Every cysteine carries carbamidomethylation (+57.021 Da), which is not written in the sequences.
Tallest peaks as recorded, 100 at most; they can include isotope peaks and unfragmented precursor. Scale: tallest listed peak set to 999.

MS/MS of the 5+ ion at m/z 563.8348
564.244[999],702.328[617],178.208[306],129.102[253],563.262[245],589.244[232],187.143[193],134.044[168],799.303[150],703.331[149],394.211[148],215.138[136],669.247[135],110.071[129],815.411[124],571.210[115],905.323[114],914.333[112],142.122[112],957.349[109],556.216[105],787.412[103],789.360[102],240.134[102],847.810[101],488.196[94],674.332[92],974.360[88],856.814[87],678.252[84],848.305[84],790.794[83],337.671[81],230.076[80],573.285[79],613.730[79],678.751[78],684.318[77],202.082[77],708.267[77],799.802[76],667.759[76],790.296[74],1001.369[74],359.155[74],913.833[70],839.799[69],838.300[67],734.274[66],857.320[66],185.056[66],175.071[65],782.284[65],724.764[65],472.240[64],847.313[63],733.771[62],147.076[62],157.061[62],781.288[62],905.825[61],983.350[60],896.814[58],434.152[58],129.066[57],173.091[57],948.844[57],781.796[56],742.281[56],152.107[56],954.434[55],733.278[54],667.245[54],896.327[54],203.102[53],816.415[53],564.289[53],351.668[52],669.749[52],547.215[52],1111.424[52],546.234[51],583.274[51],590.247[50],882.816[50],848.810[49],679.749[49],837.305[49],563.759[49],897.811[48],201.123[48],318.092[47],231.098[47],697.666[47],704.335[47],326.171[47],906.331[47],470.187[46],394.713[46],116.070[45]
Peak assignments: 110.071 = immonium H; 134.044 = y1; 147.076 = internal-SS-CO; 157.061 = internal-SS-H2O; 175.071 = internal-SS; 187.143 = a2; 201.123 = internal-IS; 202.082 = internal-SN; 203.102 = internal-TE-CO; 215.138 = b2; 230.076 = internal-ND; 231.098 = internal-TE; 326.171 = b3-H2O; 351.668 = b6++; 359.155 = internal-KDD; 434.152 = y4; 472.240 = internal-KDDI; 488.196 = internal-EKDD; 547.215 = y9-H2O++; 556.216 = y9++; 571.210 = y5; 613.730 = y10++; 669.247 = y11-H2O++; 669.749 = y11-H2O++ 13C; 674.332 = a6; 678.252 = y11++; 678.751 = y11++ 13C; 684.318 = b6-H2O; 702.328 = b6; 703.331 = b6 13C; 704.335 = b6 13C2; 708.267 = y6; 733.278 = y12-H2O++; 733.771 = y12-NH3++; 734.274 = y12-NH3++ 13C; 742.281 = y12++; 787.412 = a7; 790.296 = y13-H2O++; 790.794 = y13-NH3++; 799.303 = y13++; 799.802 = y13++ 13C; 815.411 = b7; 816.415 = b7 13C; 837.305 = y7; 847.810 = y14-H2O++; 848.305 = y14-H2O++ 13C; 848.810 = y14-H2O++ 13C2; 856.814 = y14++; 857.320 = y14++ 13C; 905.323 = y15-NH3++; 905.825 = y15-NH3++ 13C; 906.331 = y15-NH3++ 13C2; 913.833 = y15++; 914.333 = y15++ 13C; 948.844 = y16-NH3++; 957.349 = y16++; 974.360 = y8; 1111.424 = y9
Sequence: LTEKDDISSNDNQEDHHEHHN(+0.98)NAD
Estimated probability: 0.50
Also possible: LTEKDDISSNDNQEDHHEHHNN(+0.98)AD 0.50
The doubt is over which residue is modified.

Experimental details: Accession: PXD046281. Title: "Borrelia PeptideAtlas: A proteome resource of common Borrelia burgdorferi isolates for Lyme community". The sample was taken from Borreliella burgdorferi. Proteome resource for common Borrelia burgdorferi isolates, built from total proteome, secretome and membrane proteome datasets of laboratory and infective isolates grown under different conditions. These runs cover B31 in stationary phase, surface-biotinylated membrane proteome of B31-5A4, and a high pH fractionated total proteome of B31-5A4. Recorded for this sample: run type: fraction series; strain: B31-5A4; extract: total proteome, high pH reversed-phase fractionation; fraction: fraction 4.